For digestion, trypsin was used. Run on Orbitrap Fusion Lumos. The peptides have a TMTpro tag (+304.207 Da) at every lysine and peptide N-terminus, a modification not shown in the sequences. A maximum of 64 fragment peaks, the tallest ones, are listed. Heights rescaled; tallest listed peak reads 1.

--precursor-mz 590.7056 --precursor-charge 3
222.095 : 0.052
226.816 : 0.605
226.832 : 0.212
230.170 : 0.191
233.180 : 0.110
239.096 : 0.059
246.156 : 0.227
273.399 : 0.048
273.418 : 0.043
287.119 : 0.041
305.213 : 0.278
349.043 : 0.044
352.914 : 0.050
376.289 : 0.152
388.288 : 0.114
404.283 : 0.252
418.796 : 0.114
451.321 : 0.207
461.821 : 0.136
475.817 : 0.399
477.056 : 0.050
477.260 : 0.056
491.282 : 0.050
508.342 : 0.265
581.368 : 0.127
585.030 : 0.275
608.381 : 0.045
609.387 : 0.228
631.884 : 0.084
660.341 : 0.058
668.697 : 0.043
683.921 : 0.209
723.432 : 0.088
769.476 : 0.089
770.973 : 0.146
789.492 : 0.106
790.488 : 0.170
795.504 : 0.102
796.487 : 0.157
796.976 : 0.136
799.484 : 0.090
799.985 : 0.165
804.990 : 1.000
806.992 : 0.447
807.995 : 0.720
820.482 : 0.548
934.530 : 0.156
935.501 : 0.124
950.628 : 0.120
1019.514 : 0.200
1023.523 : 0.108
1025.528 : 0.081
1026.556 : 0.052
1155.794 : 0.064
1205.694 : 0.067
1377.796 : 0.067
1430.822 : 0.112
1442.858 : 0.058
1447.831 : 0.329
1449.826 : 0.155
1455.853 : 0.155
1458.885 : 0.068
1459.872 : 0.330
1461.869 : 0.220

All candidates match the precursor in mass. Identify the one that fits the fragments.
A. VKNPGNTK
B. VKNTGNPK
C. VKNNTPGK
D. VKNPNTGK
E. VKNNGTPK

Option: D; peptide: VKNPNTGK.

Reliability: very strong, 99%
Explained peaks: cleaved tag = 305.213, a1 = 376.289, b1 = 404.283, b2++ = 418.796, y1 = 451.321, b3++ = 475.817, y2 = 508.342, b5++ = 581.368, parent-NH3+++ = 585.030, y3 = 609.387, b6++ = 631.884, y7++ = 683.921, y4 = 723.432, y5 = 820.482, y6 = 934.530, b3 = 950.628